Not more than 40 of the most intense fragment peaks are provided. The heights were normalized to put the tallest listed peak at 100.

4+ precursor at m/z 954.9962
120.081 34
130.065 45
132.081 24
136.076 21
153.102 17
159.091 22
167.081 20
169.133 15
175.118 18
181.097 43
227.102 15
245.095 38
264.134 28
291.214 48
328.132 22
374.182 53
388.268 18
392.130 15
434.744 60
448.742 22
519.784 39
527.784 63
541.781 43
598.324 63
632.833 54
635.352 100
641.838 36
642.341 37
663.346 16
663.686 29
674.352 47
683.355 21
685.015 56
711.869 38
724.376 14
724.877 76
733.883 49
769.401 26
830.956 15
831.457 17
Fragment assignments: y1+ +R = 175.118, y5+ = 635.352, y13++ = 830.956, b2+ +(+144.10)-ND = 374.182, b5++ +K(+144.10)SY = 448.742, b6++ +W = 541.781, b7++ +L = 598.324, b8++ +S = 641.838, y11-NH3++ = 724.376, b8-H2O++ = 632.833, b9-H2O++ = 683.355, b10-H2O++ = 733.883, b11-H2O++ = 769.401, internal PM(+15.99)M(+15.99) = 392.130, immonium Y = 136.076, immonium W = 159.091, b8++ M+1 = 642.341, y13++ M+1 = 831.457
Sequence: (+144.10)-NDK(+144.10)SYWLSTTAPLPM(+15.99)M(+15.99)PVAEDEIK(+144.10)PYISR - 0.90
Calculated mass: 3815.9480 Da
Precursor error: +2.0 ppm
Intensity explained: 44%
Bond coverage: 8 of 28
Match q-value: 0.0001
Organism: Homo sapiens
Precursor neutral mass: 3815.956 Da

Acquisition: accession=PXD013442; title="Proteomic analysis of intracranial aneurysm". The material is from Homo sapiens. Sample conditions: material: brain vessel tissue; groups in itraq mix: control and three intracranial aneurysm subgroups (pooled). Proteins were proteolysed with trypsin. Instrument and fragmentation method: LTQ Orbitrap, HCD.